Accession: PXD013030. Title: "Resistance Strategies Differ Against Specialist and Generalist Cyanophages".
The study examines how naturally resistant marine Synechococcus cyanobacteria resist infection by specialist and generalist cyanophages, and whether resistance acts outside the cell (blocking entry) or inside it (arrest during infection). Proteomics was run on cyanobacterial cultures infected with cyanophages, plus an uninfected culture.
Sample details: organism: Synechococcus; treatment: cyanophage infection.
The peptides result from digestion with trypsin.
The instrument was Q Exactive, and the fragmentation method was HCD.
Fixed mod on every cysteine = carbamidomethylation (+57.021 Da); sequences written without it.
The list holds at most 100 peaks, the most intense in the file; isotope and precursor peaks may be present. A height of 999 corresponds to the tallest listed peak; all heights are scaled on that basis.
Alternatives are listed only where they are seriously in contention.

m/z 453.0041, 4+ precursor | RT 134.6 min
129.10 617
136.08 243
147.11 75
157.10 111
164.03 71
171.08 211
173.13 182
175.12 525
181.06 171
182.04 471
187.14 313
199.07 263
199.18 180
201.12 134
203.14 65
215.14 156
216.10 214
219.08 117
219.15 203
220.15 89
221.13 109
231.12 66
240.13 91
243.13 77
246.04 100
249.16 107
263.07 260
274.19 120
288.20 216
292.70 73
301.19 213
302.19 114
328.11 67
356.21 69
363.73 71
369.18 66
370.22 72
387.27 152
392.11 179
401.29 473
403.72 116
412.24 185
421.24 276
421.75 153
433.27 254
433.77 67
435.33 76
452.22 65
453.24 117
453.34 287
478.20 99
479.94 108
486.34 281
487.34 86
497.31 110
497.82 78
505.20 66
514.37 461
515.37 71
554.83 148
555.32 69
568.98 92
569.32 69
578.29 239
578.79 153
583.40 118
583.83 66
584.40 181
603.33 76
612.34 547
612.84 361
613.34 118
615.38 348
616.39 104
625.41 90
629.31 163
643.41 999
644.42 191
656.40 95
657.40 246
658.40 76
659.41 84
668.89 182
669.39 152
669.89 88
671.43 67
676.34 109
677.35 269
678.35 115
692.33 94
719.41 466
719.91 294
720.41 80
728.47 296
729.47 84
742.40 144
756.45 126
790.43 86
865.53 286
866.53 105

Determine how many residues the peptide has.
It has 16 residues.

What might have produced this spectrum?
SQGVTIDDKHLEVIVR
Reliability: 99%

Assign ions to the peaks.
175.12 → y1
199.07 → b2-17
216.10 → b2
274.19 → y2
370.22 → y9^3+
387.27 → y3
433.27 → y7^2+
433.77 → y7^2+ M+1
479.94 → y12^3+
486.34 → y4
487.34 → y4 M+1
497.31 → y8^2+
497.82 → y8^2+ M+1
554.83 → y9^2+
603.33 → y10-18^2+
612.34 → y10^2+
612.84 → y10^2+ M+1
613.34 → y10^2+ M+2
615.38 → y5
616.39 → y5 M+1
668.89 → y11^2+
669.39 → y11^2+ M+1
669.89 → y11^2+ M+2
719.41 → y12^2+
719.91 → y12^2+ M+1
720.41 → y12^2+ M+2
728.47 → y6
729.47 → y6 M+1
865.53 → y7
866.53 → y7 M+1

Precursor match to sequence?
Referenced to the computed m/z of 453.0021, the error is +4.5 ppm.

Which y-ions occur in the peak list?
y1, y2, y3, y4, y5, y6, y7, y8, y9, y10, y11 and y12.

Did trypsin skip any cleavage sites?
It contains 1, located after K9.